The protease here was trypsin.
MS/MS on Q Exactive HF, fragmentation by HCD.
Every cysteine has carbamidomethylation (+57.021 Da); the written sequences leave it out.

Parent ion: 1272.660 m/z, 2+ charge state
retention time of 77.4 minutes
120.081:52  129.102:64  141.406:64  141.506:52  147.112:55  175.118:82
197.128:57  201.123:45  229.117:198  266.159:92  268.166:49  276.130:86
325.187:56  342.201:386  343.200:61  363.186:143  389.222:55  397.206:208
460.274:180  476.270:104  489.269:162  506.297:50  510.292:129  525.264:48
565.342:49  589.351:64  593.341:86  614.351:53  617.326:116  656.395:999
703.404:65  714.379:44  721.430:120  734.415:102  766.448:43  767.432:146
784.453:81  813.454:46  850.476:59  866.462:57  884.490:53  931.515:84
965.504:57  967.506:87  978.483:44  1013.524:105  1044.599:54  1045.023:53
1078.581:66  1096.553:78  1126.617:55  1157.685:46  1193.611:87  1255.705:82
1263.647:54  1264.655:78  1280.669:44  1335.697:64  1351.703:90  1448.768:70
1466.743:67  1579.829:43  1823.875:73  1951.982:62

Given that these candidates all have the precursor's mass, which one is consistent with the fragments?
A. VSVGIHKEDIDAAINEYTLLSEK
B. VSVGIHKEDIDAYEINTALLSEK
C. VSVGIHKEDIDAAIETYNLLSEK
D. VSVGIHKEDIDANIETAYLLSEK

VSVGIHKEDIDAAIETYNLLSEK, option C. Matched b and y fragment ions: 23 for A, 20 for B, 26 for C and 20 for D.

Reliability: firm, 99%
Assignments: y1-H2O = 129.10, y1 = 147.11, b3-H2O = 268.17, b4-H2O = 325.19, b4 = 343.20, y3 = 363.19, y4 = 476.27, a6 = 565.34, y5 = 589.35, b6 = 593.34, y6 = 703.40, b7 = 721.43, b8 = 850.48, y7 = 866.46, b9 = 965.50, y8 = 967.51, b18^2 = 978.48, y18^2 = 1045.02, b10 = 1078.58, y9 = 1096.55, b11 = 1193.61, parent-H2O^2 = 1263.65, b12 = 1264.66, y11 = 1280.67, b13 = 1335.70, y12 = 1351.70, b14 = 1448.77, y13 = 1466.74, y14 = 1579.83, y16 = 1823.88, y17 = 1951.98